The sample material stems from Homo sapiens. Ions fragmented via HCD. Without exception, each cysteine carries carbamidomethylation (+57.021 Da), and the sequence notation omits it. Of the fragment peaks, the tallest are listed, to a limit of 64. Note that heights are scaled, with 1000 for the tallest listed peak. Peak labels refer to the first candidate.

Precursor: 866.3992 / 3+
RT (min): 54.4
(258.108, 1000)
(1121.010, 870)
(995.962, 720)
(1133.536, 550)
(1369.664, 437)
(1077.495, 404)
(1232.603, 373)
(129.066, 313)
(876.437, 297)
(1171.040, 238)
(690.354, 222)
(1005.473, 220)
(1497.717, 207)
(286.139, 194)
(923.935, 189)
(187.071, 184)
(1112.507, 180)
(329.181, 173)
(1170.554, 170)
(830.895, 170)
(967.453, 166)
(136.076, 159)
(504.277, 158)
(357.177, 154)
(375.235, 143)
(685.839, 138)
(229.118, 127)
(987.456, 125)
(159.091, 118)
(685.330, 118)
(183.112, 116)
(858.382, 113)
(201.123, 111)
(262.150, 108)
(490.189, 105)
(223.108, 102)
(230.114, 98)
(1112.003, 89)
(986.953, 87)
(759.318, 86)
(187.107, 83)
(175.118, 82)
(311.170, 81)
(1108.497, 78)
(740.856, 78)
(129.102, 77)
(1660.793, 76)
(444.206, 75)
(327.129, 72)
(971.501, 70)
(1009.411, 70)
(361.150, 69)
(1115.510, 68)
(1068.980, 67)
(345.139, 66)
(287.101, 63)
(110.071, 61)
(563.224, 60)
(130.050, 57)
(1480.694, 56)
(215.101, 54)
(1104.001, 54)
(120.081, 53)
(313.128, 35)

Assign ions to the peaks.
b3 at 258.108, y17^2+ at 1121.010, y15^2+ at 995.962, y8 at 1133.536, y10 at 1369.664, y16^2+ at 1077.495, y9 at 1232.603, b2 at 129.066, y6 at 876.437, y5 at 690.354, y7 at 1005.473, y11 at 1497.717, internal-GEV at 286.139, y13^2+ at 923.935, internal-GE at 187.071, y17-NH3^2+ at 1112.507, a4 at 329.181, y18^2+ at 1170.554, y12^2+ at 830.895, y14^2+ at 967.453, Imm-Y at 136.076, y4 at 504.277, b4 at 357.177, y3 at 375.235, internal-EV at 229.118, y15-H2O^2+ iso1 at 987.456, Imm-W at 159.091, y10^2+ at 685.330, internal-LS-H2O at 183.112, internal-LS at 201.123, y2 at 262.150, a3 at 230.114, y15-H2O^2+ at 986.953, internal-VS at 187.107, y1 at 175.118, y11-NH3^2+ at 740.856, y12 at 1660.793, b5 at 444.206, y16-NH3^2+ at 1068.980, Imm-H at 110.071, y11-NH3 at 1480.694

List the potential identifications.
1) AGEVSYGSWYQHVQEWWELSR	near certain, 99%

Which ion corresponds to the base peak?
Identity of m/z 258.108: b3 - the first 3 residues (AGE), charge 1+.

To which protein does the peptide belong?
Sulfotransferase 1A2 (SULT1A2, P50226), residues 164 to 184; number of other genes with the same peptide: 2.

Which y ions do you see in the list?
y1, y2, y3, y4, y5, y6, y7, y8, y9, y10, y11, y12, y13, y14, y15, y16, y17 and y18.

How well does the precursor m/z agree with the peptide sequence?
Theoretical m/z 866.3997; mass error -0.5 ppm.